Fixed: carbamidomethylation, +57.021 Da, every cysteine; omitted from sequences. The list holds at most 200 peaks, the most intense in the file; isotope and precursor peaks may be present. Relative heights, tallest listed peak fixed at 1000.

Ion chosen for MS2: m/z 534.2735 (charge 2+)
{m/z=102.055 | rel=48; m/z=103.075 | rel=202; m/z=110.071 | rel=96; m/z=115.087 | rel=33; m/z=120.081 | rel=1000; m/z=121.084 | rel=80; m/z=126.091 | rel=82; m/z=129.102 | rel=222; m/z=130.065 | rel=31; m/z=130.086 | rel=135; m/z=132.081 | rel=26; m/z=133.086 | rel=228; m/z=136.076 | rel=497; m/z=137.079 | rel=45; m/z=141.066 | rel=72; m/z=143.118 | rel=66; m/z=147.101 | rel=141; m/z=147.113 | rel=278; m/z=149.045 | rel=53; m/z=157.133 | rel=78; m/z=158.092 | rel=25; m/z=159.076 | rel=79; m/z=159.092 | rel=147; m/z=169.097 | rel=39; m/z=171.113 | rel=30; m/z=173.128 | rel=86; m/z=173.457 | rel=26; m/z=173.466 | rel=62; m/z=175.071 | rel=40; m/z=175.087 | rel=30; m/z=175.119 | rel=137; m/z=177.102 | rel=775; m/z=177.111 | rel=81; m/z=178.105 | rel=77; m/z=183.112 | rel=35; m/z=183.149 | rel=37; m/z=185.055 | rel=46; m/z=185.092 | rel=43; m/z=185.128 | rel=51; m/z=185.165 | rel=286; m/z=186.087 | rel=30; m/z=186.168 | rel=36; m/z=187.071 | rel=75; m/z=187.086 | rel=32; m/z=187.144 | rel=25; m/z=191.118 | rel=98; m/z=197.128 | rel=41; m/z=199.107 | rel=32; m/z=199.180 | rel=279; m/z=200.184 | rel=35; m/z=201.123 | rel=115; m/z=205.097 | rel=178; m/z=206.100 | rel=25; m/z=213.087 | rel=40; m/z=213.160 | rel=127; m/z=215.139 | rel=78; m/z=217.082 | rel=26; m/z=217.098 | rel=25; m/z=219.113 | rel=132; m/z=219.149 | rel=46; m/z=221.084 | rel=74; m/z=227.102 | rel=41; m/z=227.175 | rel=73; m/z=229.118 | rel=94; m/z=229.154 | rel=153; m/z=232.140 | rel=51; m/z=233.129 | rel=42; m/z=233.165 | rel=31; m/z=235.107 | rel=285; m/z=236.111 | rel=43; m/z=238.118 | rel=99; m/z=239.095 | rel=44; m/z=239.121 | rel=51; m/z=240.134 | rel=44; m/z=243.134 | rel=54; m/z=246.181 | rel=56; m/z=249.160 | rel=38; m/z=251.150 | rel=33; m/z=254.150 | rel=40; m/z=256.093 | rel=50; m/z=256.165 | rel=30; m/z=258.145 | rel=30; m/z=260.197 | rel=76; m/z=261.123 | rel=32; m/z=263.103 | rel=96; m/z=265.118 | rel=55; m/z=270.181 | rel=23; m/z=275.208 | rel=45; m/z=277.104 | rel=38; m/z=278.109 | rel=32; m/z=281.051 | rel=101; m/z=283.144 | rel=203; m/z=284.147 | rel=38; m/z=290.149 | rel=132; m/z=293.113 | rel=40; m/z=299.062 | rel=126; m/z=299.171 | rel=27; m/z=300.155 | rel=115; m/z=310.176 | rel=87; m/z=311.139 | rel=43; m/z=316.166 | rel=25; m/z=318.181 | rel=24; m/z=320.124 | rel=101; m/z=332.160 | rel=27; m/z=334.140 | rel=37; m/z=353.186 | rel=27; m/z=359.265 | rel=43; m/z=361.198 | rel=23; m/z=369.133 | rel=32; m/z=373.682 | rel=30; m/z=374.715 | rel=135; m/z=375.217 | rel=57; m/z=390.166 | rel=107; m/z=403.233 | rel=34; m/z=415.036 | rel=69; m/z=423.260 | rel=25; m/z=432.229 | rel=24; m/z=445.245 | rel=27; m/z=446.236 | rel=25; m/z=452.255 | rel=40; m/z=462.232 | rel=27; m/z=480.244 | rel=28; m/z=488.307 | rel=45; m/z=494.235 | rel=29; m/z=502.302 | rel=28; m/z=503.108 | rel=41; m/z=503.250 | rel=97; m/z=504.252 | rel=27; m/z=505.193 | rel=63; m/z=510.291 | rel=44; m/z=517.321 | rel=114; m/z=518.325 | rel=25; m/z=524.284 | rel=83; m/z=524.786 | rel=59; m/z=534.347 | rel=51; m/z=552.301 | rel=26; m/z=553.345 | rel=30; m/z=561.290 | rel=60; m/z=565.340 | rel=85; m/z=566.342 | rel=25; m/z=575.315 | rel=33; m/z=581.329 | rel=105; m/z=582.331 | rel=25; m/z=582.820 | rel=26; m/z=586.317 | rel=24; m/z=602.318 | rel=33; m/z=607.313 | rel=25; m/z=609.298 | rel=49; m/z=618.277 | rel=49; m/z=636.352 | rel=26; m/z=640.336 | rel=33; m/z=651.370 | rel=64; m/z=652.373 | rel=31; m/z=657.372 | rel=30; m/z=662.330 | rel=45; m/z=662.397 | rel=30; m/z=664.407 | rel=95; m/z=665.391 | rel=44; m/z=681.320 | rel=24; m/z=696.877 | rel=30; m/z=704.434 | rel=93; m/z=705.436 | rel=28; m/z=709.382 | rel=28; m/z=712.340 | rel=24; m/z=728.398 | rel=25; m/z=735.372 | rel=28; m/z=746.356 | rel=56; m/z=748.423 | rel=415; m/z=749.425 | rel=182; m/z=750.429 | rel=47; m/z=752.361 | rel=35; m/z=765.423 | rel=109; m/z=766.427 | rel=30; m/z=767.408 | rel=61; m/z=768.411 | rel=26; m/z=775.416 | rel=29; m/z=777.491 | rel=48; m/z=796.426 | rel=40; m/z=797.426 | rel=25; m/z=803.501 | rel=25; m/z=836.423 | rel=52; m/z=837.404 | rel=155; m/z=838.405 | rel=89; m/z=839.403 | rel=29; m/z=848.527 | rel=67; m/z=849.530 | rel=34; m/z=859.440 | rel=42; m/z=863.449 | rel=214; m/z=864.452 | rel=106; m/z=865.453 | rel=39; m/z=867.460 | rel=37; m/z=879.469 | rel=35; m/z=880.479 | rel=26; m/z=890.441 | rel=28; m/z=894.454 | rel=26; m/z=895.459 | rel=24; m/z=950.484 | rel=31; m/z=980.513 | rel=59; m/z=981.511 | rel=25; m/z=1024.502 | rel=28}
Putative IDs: unidentified
Precursor neutral mass: 1066.532 Da

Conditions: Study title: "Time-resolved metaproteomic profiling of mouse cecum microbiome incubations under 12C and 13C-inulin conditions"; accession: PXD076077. The protein sample was treated with trypsin for digestion. The peptide ions were fragmented by HCD; the mass spectrometer was Orbitrap Fusion.